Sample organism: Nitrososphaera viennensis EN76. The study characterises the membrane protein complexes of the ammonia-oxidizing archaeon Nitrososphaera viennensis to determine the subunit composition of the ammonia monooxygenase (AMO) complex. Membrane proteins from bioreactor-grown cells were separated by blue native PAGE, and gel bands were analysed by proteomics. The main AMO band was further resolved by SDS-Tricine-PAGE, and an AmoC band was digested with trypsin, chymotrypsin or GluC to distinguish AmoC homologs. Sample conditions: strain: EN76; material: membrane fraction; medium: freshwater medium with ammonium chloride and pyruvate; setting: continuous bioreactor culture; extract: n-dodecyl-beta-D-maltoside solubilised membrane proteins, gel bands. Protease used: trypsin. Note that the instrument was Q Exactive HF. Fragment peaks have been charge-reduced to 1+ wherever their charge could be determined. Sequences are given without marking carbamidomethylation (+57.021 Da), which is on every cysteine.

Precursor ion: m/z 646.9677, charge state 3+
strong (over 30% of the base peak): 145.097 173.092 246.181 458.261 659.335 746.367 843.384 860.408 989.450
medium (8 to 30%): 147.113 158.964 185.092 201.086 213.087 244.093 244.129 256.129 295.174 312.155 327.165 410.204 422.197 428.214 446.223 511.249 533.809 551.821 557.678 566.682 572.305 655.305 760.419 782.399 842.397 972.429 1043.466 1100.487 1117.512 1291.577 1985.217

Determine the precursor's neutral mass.
By the relation M = (m/z − 1.00728) × 3, M is 1937.881 Da.

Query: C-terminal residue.
Lysine [K].

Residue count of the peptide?
Number of residues: 20.

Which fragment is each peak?
mz,ion
147.113,y1 +K
246.181,y2 +V
458.261,y4 +PD
572.305,y5 +N
659.335,y6 +S
746.367,y7 +S
860.408,y8 +N
989.450,y9 +E
1117.512,y11 +GA
1291.577,y13 +SS
173.092,b2 +TA
244.129,b3 +A
446.223,b5 +TT
842.397,y8-H2O
843.384,y8-NH3
422.197,y8-NH3 2+
972.429,y9-NH3
1043.466,y10-NH3
1100.487,y11-NH3
327.165,b4-H2O
428.214,b5-H2O
145.097,a2
185.092,PD-CO internal
201.086,AE internal
213.087,PD internal
244.093,EN internal
312.155,PDV internal

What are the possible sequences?
TAATTTTSSGAENSSNPDVK (high)